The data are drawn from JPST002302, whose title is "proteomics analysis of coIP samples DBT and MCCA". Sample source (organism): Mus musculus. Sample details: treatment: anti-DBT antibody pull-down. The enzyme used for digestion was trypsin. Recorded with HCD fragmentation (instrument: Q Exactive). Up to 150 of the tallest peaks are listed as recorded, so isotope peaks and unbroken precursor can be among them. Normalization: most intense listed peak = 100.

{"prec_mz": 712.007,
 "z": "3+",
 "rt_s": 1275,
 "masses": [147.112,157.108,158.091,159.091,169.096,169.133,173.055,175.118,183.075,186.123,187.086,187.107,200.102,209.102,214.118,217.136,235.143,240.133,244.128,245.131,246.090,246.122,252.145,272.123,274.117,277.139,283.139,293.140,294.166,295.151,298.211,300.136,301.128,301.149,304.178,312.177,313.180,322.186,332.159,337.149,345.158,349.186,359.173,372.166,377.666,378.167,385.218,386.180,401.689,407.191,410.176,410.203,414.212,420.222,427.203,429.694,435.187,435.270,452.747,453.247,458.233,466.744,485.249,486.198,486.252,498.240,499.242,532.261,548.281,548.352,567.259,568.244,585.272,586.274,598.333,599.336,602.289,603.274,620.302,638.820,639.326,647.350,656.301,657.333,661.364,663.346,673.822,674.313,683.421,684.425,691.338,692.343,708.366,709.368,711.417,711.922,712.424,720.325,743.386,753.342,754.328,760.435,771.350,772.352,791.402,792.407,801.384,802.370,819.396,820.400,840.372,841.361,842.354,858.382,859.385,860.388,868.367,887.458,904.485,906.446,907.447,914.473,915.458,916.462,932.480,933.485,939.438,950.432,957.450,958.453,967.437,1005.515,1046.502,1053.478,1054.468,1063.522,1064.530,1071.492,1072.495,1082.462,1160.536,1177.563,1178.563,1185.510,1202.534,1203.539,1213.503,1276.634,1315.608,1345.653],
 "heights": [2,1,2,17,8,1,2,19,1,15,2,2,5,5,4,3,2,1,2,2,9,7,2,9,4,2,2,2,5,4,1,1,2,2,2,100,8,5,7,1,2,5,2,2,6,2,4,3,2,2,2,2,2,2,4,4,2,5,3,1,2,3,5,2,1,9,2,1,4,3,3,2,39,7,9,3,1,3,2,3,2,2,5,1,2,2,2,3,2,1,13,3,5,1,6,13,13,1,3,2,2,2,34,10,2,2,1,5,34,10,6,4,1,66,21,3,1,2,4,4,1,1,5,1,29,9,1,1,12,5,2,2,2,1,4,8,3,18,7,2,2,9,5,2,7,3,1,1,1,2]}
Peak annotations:
y1: 175.118
y2: 312.177
y3: 427.203
y4: 498.240
y5: 585.272
y5++: 293.140
y6: 771.350
y6++: 386.180
y7: 858.382
y7++: 429.694
y8: 957.450
y9: 1071.492
y10: 1202.534
y11: 1315.608
b2: 173.055
b3: 272.123
b4: 435.187
b5: 620.302
b6: 691.338
b7: 819.396
b7++: 410.203
b8: 932.480
b8++: 466.744
b9: 1063.522
b9++: 532.261
b10: 1177.563
b11: 1276.634
b11++: 638.820
y1-H2O: 157.108
y1-NH3: 158.091
y2-H2O: 294.166
y2-NH3: 295.151
y3-NH3: 410.176
y5-H2O: 567.259
y5-NH3: 568.244
y6-H2O: 753.342
y6-NH3: 754.328
y6-NH3++: 377.666
y7-H2O: 840.372
y7-NH3: 841.361
y8-H2O: 939.438
y9-H2O: 1053.478
y9-NH3: 1054.468
y10-NH3: 1185.510
b5-H2O: 602.289
b5-NH3: 603.274
b6-NH3: 674.313
b7-H2O: 801.384
b7-NH3: 802.370
b7-NH3++: 401.689
b8-H2O: 914.473
b8-NH3: 915.458
b8-NH3++: 458.233
b9-NH3: 1046.502
b10-NH3: 1160.536
b12-H2O: 1345.653
b12-NH3++: 673.822
a3: 244.128
a4: 407.191
a6: 663.346
a7: 791.402
a8: 904.485
int(VS-H2O): 169.096
int(NV-CO): 186.123
int(VS): 187.107
int(AQ): 200.102
int(NV): 214.118
int(IM-CO): 217.136
int(IM): 245.131
int(MN): 246.090
int(SW-CO): 246.122
int(SW): 274.117
int(NVS-H2O): 283.139
int(NVS): 301.149
int(MNV): 345.158
int(YK[Carbamidomethyl]): 349.186
int(IMN): 359.173
int(DVY): 378.167
int(K[Carbamidomethyl]AQ): 385.218
int(YK[Carbamidomethyl]A): 420.222
int(YK[Carbamidomethyl]AQ): 548.281
imm(W): 159.091
y2 isotope: 313.180
y4 isotope: 499.242
y5 isotope: 586.274
b11++ isotope: 639.326
b6 isotope: 692.343
y6 isotope: 772.352
a7 isotope: 792.407
b7 isotope: 820.400
y7 isotope: 859.385
y7 2nd isotope: 860.388
b8-NH3 isotope: 916.462
b8 isotope: 933.485
y8 isotope: 958.453
b9 isotope: 1064.530
y9 isotope: 1072.495
b10 isotope: 1178.563
y10 isotope: 1203.539
Interpretation: GDVYK[Carbamidomethyl]AQIMNVSWSADHR (90%)
Modifications: carbamidomethylation on K5
Chemical formula: C92H140N28O29S
Bond coverage: 16 of 17
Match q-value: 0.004
Source protein: Lipoamide acyltransferase component of branched-chain alpha-keto acid dehydrogenase complex, mitochondrial (Dbt, P53395)
Position in protein: 436-453
Organism: Mus musculus
Observed mass: 2132.999 Da